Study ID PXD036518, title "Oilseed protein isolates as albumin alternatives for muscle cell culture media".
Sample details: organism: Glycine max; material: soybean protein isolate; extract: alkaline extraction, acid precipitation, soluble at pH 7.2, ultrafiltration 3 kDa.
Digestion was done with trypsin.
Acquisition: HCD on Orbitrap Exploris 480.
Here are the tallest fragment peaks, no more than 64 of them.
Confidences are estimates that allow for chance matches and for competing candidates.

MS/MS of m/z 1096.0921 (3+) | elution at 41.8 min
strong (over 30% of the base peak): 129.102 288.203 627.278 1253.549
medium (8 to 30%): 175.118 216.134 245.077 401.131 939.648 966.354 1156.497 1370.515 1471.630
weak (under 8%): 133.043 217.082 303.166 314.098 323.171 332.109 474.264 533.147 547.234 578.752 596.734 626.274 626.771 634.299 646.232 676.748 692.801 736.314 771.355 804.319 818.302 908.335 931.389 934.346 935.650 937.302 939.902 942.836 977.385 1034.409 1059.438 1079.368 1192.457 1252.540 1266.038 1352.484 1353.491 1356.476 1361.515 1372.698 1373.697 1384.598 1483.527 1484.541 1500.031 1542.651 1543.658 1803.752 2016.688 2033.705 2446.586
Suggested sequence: DESSKPC[Carbamidomethyl]C[Carbamidomethyl]DLC[Carbamidomethyl]MC[Carbamidomethyl]TASMPPQC[Carbamidomethyl]HC[Carbamidomethyl]ADIR (confident)
Modified residues: carbamidomethylation on C7, carbamidomethylation on C8, carbamidomethylation on C11, carbamidomethylation on C13, carbamidomethylation on C21 and carbamidomethylation on C23; Chemical formula: C126H204N40O47S8; Monoisotopic mass: 3285.2568 Da; Specificity: one end was not made by the enzyme; Residues the ladder does not order: D1-E2, S4-K5, P6-C7, C8-D9, C13-T14, A24-D25
Ions assigned:
175.118	y1
288.203	y2
474.264	y4
634.299	y5
771.355	y6
931.389	y7
1059.438	y8
1156.497	y9
578.752	y9²⁺
1253.549	y10
627.278	y10²⁺
1384.598	y11
692.801	y11²⁺
1471.630	y12
736.314	y12²⁺
1542.651	y13
1803.752	y15
1370.515	y22²⁺
245.077	b2
332.109	b3
547.234	b5
804.319	b7
1079.368	b9
1192.457	b10
596.734	b10²⁺
1352.484	b11
676.748	b11²⁺
1483.527	b12
908.335	b15²⁺
2033.705	b17
1500.031	b25²⁺
1361.515	y22-H2O²⁺
314.098	b3-H2O
401.131	b4-H2O
626.274	b6-H2O
942.836	b16-H2O²⁺
2016.688	b17-NH3
217.082	a2
216.134	internal SK
303.166	internal SSK
323.171	internal PPQ
533.147	internal PC[Carbamidomethyl]C[Carbamidomethyl]D
646.232	internal PC[Carbamidomethyl]C[Carbamidomethyl]DL
133.043	imm(C(cam))
1353.491	b11 13C
1484.541	b12 13C
1543.658	y13 13C